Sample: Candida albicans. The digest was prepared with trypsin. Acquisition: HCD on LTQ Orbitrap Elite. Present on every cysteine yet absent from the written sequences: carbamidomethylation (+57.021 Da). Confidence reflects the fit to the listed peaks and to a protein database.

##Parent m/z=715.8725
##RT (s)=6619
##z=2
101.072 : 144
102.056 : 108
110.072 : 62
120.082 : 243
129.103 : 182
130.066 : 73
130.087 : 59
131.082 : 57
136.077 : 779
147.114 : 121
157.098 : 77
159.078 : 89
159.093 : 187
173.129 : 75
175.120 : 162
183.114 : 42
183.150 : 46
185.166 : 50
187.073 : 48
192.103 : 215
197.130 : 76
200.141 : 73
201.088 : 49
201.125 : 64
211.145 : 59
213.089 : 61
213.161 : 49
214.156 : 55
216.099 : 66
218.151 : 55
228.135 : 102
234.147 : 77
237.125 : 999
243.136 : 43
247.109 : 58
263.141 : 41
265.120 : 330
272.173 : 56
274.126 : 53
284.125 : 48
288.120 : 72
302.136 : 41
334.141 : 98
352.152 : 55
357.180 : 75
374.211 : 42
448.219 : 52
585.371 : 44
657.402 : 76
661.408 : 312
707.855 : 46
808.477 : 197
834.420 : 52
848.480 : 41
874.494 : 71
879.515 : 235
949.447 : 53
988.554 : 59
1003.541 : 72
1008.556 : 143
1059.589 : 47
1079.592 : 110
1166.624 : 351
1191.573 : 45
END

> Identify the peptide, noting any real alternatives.
TYSAEAFPLYIR
Reliability: 99%

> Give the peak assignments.
175.120 (y1), 661.408 (y5), 808.477 (y6), 879.515 (y7), 1008.556 (y8), 1079.592 (y9), 1166.624 (y10), 265.120 (b2), 352.152 (b3), 247.109 (b2-H2O), 334.141 (b3-H2O), 237.125 (a2), 131.082 (int. SA-CO), 159.078 (int. SA), 183.150 (int. PL-CO), 201.088 (int. AE), 211.145 (int. PL), 288.120 (int. SAE), 374.211 (int. PLY), 102.056 (imm. E), 120.082 (imm. F), 136.077 (imm. Y)

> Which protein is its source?
Hgt19p (HGT19, Q5A7L9), residues 494 to 505.

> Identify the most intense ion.
It is a2 at m/z 237.125: the first 2 residues (TY), charge 1+, minus CO.

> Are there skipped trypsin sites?
No missed cleavages.